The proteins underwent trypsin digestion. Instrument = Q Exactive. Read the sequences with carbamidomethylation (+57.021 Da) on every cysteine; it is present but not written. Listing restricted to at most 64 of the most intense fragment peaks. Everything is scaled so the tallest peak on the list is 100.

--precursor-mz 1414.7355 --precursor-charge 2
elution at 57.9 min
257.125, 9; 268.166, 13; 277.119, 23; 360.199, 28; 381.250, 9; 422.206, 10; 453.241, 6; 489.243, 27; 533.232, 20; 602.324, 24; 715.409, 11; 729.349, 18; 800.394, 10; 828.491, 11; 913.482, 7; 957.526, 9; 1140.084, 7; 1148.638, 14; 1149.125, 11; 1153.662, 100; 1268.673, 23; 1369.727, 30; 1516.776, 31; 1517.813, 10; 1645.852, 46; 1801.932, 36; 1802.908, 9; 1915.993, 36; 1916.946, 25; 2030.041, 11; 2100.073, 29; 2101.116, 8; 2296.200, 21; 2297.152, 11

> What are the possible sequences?
#1 FEAGQPVALNGVEFTDPVELLLEANR, probability 99%

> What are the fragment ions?
internal AGQ at 257.13, internal PVA at 268.17, b2 at 277.12, y3 at 360.20, internal PVAL at 381.25, y4 at 489.24, b5 at 533.23, y5 at 602.32, y6 at 715.41, b7 at 729.35, b8 at 800.39, y7 at 828.49, b9 at 913.48, y8 at 957.53, y21-NH3(2+) at 1140.08, y10 at 1153.66, y11 at 1268.67, y12 at 1369.73, y13 at 1516.78, y14 at 1645.85, y16 at 1801.93, y17 at 1915.99, y19 at 2100.07, y21 at 2296.20

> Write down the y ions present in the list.
y3, y4, y5, y6, y7, y8, y10, y11, y12, y13, y14, y16, y17, y19 and y21.

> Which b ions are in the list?
b2, b5, b7, b8 and b9.

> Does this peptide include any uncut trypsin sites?
Missed cleavages: none.

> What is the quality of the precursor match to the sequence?
The expected m/z is 1414.7269, making the error +6.1 ppm.